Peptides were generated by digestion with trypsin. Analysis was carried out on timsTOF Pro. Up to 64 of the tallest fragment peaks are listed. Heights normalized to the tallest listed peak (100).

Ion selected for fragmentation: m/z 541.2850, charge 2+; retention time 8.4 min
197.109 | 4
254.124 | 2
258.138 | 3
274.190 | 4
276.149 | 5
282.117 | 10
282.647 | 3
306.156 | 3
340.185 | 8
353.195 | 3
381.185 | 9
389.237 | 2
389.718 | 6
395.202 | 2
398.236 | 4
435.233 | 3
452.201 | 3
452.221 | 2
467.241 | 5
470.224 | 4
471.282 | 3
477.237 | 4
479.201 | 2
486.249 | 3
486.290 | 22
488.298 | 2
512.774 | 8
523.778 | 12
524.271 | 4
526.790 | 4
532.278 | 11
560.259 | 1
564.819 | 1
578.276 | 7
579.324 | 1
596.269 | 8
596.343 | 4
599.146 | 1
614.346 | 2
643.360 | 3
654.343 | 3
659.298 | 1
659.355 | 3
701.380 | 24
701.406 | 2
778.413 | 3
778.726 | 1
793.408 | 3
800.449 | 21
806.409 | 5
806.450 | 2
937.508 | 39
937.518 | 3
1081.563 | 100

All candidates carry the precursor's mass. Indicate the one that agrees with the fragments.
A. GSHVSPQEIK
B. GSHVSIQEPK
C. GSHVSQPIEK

C, peptide GSHVSQPIEK. Looking at matched b and y ions, we get 8 for A, 7 for B and 11 for C.

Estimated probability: 99%
Fragment assignments: 1081.563 (parent), 937.508 (y8), 701.380 (y6), 486.290 (y4), 800.449 (y7), 532.278 (parent-H2O²⁺), 282.117 (b3), 381.185 (b4), 596.269 (b6), 512.774 (y9²⁺), 340.185 (PIE internal), 276.149 (y2), 806.409 (b8), 596.343 (y5-H2O), 258.138 (y2-H2O), 778.413 (a8), 614.346 (y5), 452.221 (HVSQ internal), 254.124 (a3), 389.237 (y3), 395.202 (b8-NH3²⁺)